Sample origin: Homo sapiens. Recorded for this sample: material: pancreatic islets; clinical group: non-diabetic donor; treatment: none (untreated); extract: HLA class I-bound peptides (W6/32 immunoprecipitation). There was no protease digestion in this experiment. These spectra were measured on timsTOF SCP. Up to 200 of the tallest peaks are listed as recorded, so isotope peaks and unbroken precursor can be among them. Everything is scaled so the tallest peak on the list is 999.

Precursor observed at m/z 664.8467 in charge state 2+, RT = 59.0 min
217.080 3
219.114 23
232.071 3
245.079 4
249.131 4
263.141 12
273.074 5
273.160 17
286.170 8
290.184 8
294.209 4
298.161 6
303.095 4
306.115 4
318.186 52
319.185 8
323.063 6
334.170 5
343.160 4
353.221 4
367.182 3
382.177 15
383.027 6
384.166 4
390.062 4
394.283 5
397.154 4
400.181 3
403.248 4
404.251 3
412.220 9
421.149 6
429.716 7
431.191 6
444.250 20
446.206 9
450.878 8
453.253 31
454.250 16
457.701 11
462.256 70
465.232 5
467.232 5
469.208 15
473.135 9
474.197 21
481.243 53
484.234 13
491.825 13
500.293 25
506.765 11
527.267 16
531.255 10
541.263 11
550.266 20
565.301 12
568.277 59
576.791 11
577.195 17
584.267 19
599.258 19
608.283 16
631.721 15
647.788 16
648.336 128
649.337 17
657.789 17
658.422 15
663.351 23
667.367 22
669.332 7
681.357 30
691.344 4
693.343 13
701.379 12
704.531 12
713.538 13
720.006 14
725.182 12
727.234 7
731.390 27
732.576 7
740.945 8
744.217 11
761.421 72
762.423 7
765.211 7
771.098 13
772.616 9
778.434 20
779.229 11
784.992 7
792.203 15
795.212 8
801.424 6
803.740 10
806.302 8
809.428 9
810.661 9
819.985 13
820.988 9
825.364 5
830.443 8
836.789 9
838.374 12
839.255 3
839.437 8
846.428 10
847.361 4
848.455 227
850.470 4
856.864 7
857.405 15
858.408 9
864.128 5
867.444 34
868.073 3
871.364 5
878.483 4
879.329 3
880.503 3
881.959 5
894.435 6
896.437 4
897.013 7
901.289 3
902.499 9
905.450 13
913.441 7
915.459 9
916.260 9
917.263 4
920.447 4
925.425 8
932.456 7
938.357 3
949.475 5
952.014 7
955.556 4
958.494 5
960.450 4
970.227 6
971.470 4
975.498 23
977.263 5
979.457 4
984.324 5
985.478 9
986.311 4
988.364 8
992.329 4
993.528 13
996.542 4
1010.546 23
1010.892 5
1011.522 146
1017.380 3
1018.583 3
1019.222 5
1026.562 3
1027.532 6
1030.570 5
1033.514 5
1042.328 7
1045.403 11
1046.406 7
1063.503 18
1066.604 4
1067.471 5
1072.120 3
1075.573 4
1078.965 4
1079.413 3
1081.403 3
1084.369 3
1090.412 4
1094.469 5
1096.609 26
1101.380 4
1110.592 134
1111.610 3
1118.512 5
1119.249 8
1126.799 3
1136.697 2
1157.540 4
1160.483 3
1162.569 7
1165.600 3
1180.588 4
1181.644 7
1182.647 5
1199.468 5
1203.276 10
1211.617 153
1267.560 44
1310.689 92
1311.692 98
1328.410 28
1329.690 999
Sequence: FAVYSLWKTDV (confidence 99%)
Chemical formula: C65H93N13O17
Precursor mass error: -1.8 ppm
Share of listed intensity explained: 35%
Cleavages seen: 10 of 10
From protein: Normal mucosa of esophagus-specific gene 1 protein (NMES1, Q9C002)
Protein positions: 30-40
Assignments:
- y7, 848.455
- b10, 1211.617
- y8, 1011.522
- y9, 1110.592
- y5, 648.336
- y6, 761.421
- y4, 462.256
- b5, 568.277
- b4, 481.243
- b3, 318.186
- b7, 867.444
- a4, 453.253
- b6, 681.357
- b9, 1096.609
- b2, 219.114
- y4-H2O, 444.250
- b5-H2O, 550.266
- y5 M+1, 649.337
- a4 M+1, 454.250
- y8-H2O, 993.528
- int(WKTD), 531.255
- y7-H2O, 830.443
- b3 M+1, 319.185
- a7, 839.437
- a3, 290.184
- y10, 1181.644
- y6 M+1, 762.423
- y3, 334.170
- y10 M+1, 1182.647
- y9 M+1, 1111.610